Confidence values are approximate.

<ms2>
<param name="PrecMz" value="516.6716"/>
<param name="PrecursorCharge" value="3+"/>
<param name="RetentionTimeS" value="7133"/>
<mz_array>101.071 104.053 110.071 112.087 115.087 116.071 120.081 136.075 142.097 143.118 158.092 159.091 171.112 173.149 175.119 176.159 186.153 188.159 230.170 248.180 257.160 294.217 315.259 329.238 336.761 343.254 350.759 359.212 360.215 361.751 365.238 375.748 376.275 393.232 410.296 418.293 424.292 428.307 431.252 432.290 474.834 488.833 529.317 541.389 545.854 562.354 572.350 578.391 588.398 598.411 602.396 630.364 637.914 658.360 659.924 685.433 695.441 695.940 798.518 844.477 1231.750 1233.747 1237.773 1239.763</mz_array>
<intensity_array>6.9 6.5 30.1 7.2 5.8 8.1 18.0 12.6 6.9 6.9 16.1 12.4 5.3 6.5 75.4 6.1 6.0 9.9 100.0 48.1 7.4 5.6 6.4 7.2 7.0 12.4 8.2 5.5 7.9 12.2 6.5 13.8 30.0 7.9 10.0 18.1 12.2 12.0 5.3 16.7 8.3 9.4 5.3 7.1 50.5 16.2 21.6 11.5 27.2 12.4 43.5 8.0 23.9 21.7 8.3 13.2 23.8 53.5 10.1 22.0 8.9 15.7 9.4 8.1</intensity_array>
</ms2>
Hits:
1) [+229.1629]-YK[+229.1629]LLGGLAVR	0.99
Modified residues: a TMT 6/10/11-plex tag on the N-terminus and a TMT 6/10/11-plex tag on K2
Molecular formula: C67[13C]8H128N16[15N]2O16
Error: -2.3 ppm
Matched intensity: 43%
Cleavages seen: 8 of 9
Protein match: Small ribosomal subunit protein uS3 (Rps3, P62908)
Residues: 107-116
What each peak is:
112.087  immonium R-NH3
136.075  immonium Y
158.092  y1-NH3
175.119  y1
230.170  cleaved tag
257.160  y2-NH3
365.238  a1
375.748  b2^2
393.232  b1
432.290  b3^2
488.833  b4^2
545.854  b6^2
572.350  y6
578.391  y9^2
602.396  b7^2
637.914  b8^2
685.433  y7
798.518  y8

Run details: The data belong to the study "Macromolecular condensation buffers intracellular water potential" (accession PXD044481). The material is from Mus musculus. Recorded for this sample: material: primary lung fibroblasts; tmt channels: control, hypoosmotic, hyperosmotic, low temperature, high temperature (duplicates) mixed in one run. Digestion protease: trypsin. MS instrument: Q Exactive | fragmentation: HCD.